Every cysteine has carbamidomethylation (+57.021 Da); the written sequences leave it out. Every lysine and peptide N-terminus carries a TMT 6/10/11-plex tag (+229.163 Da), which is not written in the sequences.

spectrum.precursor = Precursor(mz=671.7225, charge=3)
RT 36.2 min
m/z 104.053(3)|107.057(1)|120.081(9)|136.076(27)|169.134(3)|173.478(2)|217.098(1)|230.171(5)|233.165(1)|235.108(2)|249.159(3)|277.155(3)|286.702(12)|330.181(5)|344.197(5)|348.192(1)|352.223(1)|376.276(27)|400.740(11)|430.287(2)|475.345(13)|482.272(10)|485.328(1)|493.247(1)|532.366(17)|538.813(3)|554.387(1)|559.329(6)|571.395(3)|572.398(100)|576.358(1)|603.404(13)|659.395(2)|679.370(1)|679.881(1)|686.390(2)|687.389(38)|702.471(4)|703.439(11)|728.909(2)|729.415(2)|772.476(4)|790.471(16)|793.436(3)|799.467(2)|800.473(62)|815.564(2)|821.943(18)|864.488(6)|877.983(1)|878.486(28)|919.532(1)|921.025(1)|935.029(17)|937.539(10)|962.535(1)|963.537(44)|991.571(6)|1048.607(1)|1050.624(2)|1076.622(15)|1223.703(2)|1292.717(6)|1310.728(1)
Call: SLEQIYLFSMPVK (99%)
Chemical formula: C89[13C]8H155N17[15N]2O24S
Calculated monoisotopic mass: 2012.1422 Da
Intensity explained: 71%
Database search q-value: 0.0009
Protein match: Small ribosomal subunit protein uS5 (CHLRE_01g039250v5, A0A2K3E794)
Location: 75-87
Observed mass: 2012.146 Da
Stretches of unproven order: S1-L2
Assignments:
m/z 104.053(3) <imm. M>|107.057(1) <none>|120.081(9) <imm. F>|136.076(27) <imm. Y>|169.134(3) <none>|173.478(2) <none>|217.098(1) <internal FS-H2O>|230.171(5) <whole tag>|233.165(1) <none>|235.108(2) <internal FS>|249.159(3) <internal IY-CO>|277.155(3) <internal IY>|286.702(12) <y3²⁺>|330.181(5) <internal LFS-H2O>|344.197(5) <none>|348.192(1) <internal LFS>|352.223(1) <y4²⁺>|376.276(27) <y1>|400.740(11) <none>|430.287(2) <b2>|475.345(13) <y2>|482.272(10) <none>|485.328(1) <none>|493.247(1) <none>|532.366(17) <none>|538.813(3) <none>|554.387(1) <y3-H2O>|559.329(6) <b3>|571.395(3) <none>|572.398(100) <y3>|576.358(1) <none>|603.404(13) <none>|659.395(2) <a4>|679.370(1) <none>|679.881(1) <none>|686.390(2) <none>|687.389(38) <b4>|702.471(4) <none>|703.439(11) <y4>|728.909(2) <none>|729.415(2) <none>|772.476(4) <a5>|790.471(16) <y5>|793.436(3) <none>|799.467(2) <none>|800.473(62) <b5>|815.564(2) <none>|821.943(18) <none>|864.488(6) <none>|877.983(1) <none>|878.486(28) <none>|919.532(1) <y6-H2O>|921.025(1) <none>|935.029(17) <none>|937.539(10) <y6>|962.535(1) <none>|963.537(44) <b6>|991.571(6) <none>|1048.607(1) <none>|1050.624(2) <y7>|1076.622(15) <b7>|1223.703(2) <none>|1292.717(6) <b9-H2O>|1310.728(1) <b9>

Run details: Source species: Chlamydomonas reinhardtii. The sample: material: extracellular vesicles from culture medium. Enzyme used for proteolysis: trypsin. Recorded with HCD fragmentation (instrument: Orbitrap Fusion).